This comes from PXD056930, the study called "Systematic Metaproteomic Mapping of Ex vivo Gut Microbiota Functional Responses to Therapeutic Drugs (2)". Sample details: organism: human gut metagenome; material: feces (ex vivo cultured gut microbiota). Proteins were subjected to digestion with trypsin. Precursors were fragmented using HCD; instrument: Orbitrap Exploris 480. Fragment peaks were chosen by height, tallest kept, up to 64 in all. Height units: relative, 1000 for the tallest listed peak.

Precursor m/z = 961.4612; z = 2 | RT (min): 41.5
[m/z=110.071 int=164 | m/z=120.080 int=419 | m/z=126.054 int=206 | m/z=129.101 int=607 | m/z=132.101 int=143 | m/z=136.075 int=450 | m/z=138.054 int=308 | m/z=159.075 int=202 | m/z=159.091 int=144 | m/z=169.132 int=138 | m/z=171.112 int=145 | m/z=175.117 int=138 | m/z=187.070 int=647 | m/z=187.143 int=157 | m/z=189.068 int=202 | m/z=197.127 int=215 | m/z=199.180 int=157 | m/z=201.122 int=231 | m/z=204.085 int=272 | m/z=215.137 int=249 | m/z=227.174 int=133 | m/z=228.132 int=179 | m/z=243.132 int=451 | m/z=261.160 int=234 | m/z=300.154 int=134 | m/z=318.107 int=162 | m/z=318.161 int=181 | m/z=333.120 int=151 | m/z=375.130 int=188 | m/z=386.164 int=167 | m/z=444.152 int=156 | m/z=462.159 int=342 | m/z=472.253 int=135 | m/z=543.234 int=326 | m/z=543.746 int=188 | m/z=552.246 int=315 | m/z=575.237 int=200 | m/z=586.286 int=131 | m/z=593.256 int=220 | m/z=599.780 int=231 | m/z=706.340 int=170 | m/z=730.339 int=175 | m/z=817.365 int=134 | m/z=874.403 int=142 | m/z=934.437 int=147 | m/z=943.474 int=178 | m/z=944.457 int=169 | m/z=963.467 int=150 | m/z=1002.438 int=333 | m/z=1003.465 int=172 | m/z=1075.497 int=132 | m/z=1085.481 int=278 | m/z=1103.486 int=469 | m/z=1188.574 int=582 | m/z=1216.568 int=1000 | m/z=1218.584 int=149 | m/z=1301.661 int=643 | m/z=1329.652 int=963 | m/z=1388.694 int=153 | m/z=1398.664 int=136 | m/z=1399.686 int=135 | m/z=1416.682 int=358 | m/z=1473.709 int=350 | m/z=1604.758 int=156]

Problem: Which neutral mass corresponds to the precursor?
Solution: 1920.908 Da [(m/z − 1.00728) × 2].

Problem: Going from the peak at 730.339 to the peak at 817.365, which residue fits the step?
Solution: The spacing of 87.026 matches serine (S), whose residue mass is 87.032.

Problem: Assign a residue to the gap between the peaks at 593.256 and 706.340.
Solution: Difference 113.084, in line with leucine or isoleucine (L/I) (residue mass 113.084).

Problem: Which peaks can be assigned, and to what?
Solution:
132.101 → y_1 +L
318.161 → y_3 +GE
593.256 → y_6 +SGM
706.340 → y_7 +I
472.253 → b_4
730.339 → b_6 +EE
817.365 → b_7 +S
1002.438 → b_9 +GQ
1103.486 → b_10 +T
552.246 → b_10^2
1216.568 → b_11 +I
1329.652 → b_12 +I
1416.682 → b_13 +S
1473.709 → b_14 +G
1604.758 → b_15 +M
243.132 → y_2-18
300.154 → y_3-18
575.237 → y_6-18
1085.481 → b_10-18
543.234 → b_10-18^2
599.780 → b_11-18^2
1398.664 → b_13-18
1075.497 → a_10
1188.574 → a_11
1301.661 → a_12
1388.694 → a_13
159.075 → internal GE-28
187.070 → internal GE
187.143 → internal TI-28
189.068 → internal GM
197.127 → internal TI-18
199.180 → internal II-28
201.122 → internal IS
215.137 → internal TI
227.174 → internal II
318.107 → internal MGE
333.120 → internal SGMG
375.130 → internal GMGE

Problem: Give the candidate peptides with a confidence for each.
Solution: VRTDEESGQTIISGMGEL - near certain, 99%

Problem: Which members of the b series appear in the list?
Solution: b4, b6, b7, b9, b10, b11, b12, b13, b14 and b15.

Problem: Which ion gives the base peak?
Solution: The identity of the m/z 1216.568 peak is b_11: the first 11 residues (VRTDEESGQTI), charge 1+.